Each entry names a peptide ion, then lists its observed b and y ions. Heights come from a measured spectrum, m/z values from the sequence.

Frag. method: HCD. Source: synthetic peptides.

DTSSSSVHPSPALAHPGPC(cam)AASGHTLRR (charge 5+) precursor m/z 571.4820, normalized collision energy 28
(978.503 64) [y19 2+]
(934.987 69) [y18 2+]
(794.400 88) [y15 2+]
(786.376 37) [b16 2+]
(758.881 133) [y14 2+]
(730.708 55) [y21 3+]
(690.352 999) [y13 2+]
(685.022 338) [y20 3+]
(669.320 40) [b14 2+]
(652.671 60) [y19 3+]
(641.825 86) [y12 2+]
(623.660 256) [y18 3+]
(613.315 111) [y11 2+]
(506.257 64) [y14 3+]
(460.570 348) [y13 3+]
(217.082 229) [b2]
(175.119 94) [y1]

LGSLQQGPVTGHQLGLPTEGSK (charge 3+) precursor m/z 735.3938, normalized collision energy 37
(1577.828 21) [y16]
(1520.807 22) [y15]
(1324.686 68) [y13]
(1223.638 85) [y12]
(1166.616 67) [y11]
(1029.557 111) [y10]
(1029.534 111) [b21 2+]
(901.499 246) [y9]
(853.447 22) [y17 2+]
(789.418 303) [y16 2+]
(788.415 315) [y8]
(781.420 21) [b8]
(760.907 88) [y15 2+]
(731.393 90) [y7]
(662.846 78) [y13 2+]
(627.346 17) [b6]
(618.309 999) [y6]
(612.323 44) [y12 2+]
(583.812 74) [y11 2+]
(521.257 107) [y5]
(499.287 33) [b5]
(420.209 163) [y4]
(371.229 46) [b4]
(309.658 13) [y6 2+]
(291.166 347) [y3]
(258.145 445) [b3]
(234.145 117) [y2]
(171.113 344) [b2]
(147.113 137) [y1]

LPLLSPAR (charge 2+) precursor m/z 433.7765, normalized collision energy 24
(753.462 62) [y7]
(656.409 218) [y6]
(543.325 206) [y5]
(524.344 13) [b5]
(437.312 45) [b4]
(430.241 206) [y4]
(377.235 999) [y7 2+]
(343.209 46) [y3]
(328.708 20) [y6 2+]
(324.228 102) [b3]
(211.144 171) [b2]
(175.119 12) [y1]

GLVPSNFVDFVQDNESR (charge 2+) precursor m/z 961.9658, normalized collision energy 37
(1653.750 329) [y14]
(1556.698 157) [y13]
(1469.666 117) [y12]
(1355.623 263) [y11]
(1208.554 591) [y10]
(1109.486 999) [y9]
(994.459 918) [y8]
(847.390 399) [y7]
(827.379 12) [y14 2+]
(748.322 449) [y6]
(620.263 225) [y5]
(505.237 818) [y4]
(391.194 70) [y3]
(367.234 7) [b4]
(270.181 73) [b3]
(262.151 377) [y2]
(175.119 150) [y1]
(171.113 414) [b2]

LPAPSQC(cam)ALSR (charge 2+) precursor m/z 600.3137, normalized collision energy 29
(1086.536 85) [y10]
(989.483 424) [y9]
(938.476 14) [b9]
(918.446 892) [y8]
(825.392 6) [b8]
(821.393 143) [y7]
(734.361 63) [y6]
(606.303 83) [y5]
(594.325 5) [b6]
(543.772 636) [y10 2+]
(495.245 199) [y9 2+]
(459.727 999) [y8 2+]
(446.272 34) [y4]
(411.200 6) [y7 2+]
(379.234 6) [b4]
(375.235 19) [y3]
(367.684 5) [y6 2+]
(282.181 202) [b3]
(262.151 29) [y2]
(211.144 319) [b2]
(175.119 27) [y1]

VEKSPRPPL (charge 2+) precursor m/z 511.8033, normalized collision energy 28
(923.531 82) [y8]
(794.488 616) [y7]
(697.399 60) [b6]
(666.393 999) [y6]
(579.361 731) [y5]
(482.309 22) [y4]
(462.269 247) [y8 2+]
(444.245 215) [b4]
(397.748 799) [y7 2+]
(357.213 94) [b3]
(333.700 7) [y6 2+]
(326.207 85) [y3]
(229.155 15) [y2]
(229.118 252) [b2]

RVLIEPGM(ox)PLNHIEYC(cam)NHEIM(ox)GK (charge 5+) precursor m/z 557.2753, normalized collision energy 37
(1296.535 47) [y10]
(1167.492 25) [y9]
(1004.429 25) [y8]
(935.932 71) [y15 2+]
(887.406 35) [y14 2+]
(830.864 54) [y13 2+]
(773.842 54) [y12 2+]
(765.462 162) [b7]
(730.355 41) [y6]
(705.313 70) [y11 2+]
(648.771 49) [y10 2+]
(624.291 98) [y15 3+]
(611.388 664) [b5]
(593.296 205) [y5]
(584.250 56) [y9 2+]
(516.231 25) [y12 3+]
(502.718 28) [y8 2+]
(482.345 999) [b4]
(464.254 110) [y4]
(369.261 888) [b3]
(365.681 40) [y6 2+]
(351.170 162) [y3]
(297.152 33) [y5 2+]
(256.177 122) [b2]
(204.134 165) [y2]
(147.113 177) [y1]

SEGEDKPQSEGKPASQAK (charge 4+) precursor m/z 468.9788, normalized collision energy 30
(1002.521 19) [y10]
(871.379 59) [b8]
(786.447 32) [y8]
(743.321 13) [b7]
(735.881 98) [y14 2+]
(685.315 14) [b13 2+]
(678.367 52) [y13 2+]
(614.320 356) [y12 2+]
(601.330 553) [y6]
(595.959 40) [y17 3+]
(565.794 16) [y11 2+]
(552.944 999) [y16 3+]
(533.937 29) [y15 3+]
(504.278 46) [y5]
(501.764 46) [y10 2+]
(490.923 96) [y14 3+]
(458.248 8) [y9 2+]
(452.581 48) [y13 3+]
(436.193 8) [b8 2+]
(433.241 44) [y4]
(409.882 20) [y12 3+]
(393.727 55) [y8 2+]
(365.216 9) [y7 2+]
(346.208 10) [y3]
(301.169 251) [y6 2+]
(274.103 27) [b3]
(218.150 25) [y2]
(217.082 334) [b2]
(147.113 52) [y1]

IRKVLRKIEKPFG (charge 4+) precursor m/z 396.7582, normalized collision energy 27
(690.382 40) [y6]
(657.916 42) [y11 2+]
(632.932 337) [b10 2+]
(593.869 227) [y10 2+]
(577.298 145) [y5]
(568.885 253) [b9 2+]
(544.335 999) [y9 2+]
(503.664 461) [b12 3+]
(497.356 50) [b4]
(490.980 611) [y12 3+]
(487.793 125) [y8 2+]
(454.642 589) [b11 3+]
(448.255 113) [y4]
(447.822 360) [b7 2+]
(438.947 55) [y11 3+]
(422.291 594) [b10 3+]
(398.287 604) [b3]
(396.248 625) [y10 3+]
(383.774 56) [b6 2+]
(379.592 108) [b9 3+]
(345.695 96) [y6 2+]
(336.578 131) [b8 3+]
(320.160 381) [y3]
(298.884 66) [b7 3+]
(270.192 131) [b2]
(249.182 214) [b4 2+]
(223.108 185) [y2]
(199.647 58) [b3 2+]

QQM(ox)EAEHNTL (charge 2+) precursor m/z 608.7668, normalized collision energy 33
(960.409 974) [y8]
(813.374 771) [y7]
(684.331 832) [y6]
(613.294 421) [y5]
(543.219 310) [b9 2+]
(484.251 999) [y4]
(257.124 633) [b2]
(233.150 476) [y2]
(132.102 444) [y1]

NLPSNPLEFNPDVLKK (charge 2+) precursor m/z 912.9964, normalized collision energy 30
(1597.858 170) [y14]
(1500.806 68) [y13]
(1413.774 42) [y12]
(1299.731 551) [y11]
(1202.678 56) [y10]
(1089.594 139) [y9]
(960.551 222) [y8]
(855.975 57) [y15 2+]
(813.483 134) [y7]
(799.433 999) [y14 2+]
(750.906 50) [y13 2+]
(707.390 100) [y12 2+]
(699.440 184) [y6]
(650.369 119) [y11 2+]
(526.262 32) [b5]
(487.360 62) [y4]
(412.219 20) [b4]
(388.292 93) [y3]
(325.187 87) [b3]
(275.208 77) [y2]
(228.134 188) [b2]
(147.113 73) [y1]